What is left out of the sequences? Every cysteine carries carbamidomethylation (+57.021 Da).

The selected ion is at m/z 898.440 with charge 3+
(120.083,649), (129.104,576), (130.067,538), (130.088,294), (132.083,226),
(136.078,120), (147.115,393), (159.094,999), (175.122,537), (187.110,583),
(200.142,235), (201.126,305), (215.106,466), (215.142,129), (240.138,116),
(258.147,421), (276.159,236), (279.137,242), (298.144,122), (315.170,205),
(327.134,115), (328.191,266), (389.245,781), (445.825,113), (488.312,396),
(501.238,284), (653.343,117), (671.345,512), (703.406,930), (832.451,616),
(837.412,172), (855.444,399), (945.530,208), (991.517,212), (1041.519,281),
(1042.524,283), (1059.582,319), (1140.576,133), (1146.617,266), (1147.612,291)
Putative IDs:
  (+43.01)-KAEGDLGPSWVCGFSNLESQVLEK [probable, 90%]
Modifications: carbamylation on the N-terminus
Elemental formula: C117H181N31O40S
Intensity explained: 58%
Bond coverage: 9 of 23
Organism: Homo sapiens
Precursor neutral mass: 2692.298 Da
Residues the ladder does not order: K1-F14, S19-Q20
Peak assignments: [(120.083, "imm. F"), (129.104, "y(1)-H2O"), (130.067, "y(2)-NH3^2"), (130.088, "y(1)-NH3"), (147.115, "y(1)"), (159.094, "imm. W"), (258.147, "y(2)-H2O"), (276.159, "y(2)"), (315.170, "int(SNL)"), (389.245, "y(3)"), (488.312, "y(4)"), (703.406, "y(6)"), (832.451, "y(7)"), (945.530, "y(8)"), (1059.582, "y(9)"), (1146.617, "y(10)"), (1147.612, "y(10)+i")]

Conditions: Sample: Homo sapiens. Cleaved with trypsin. Peptide fragmentation: HCD.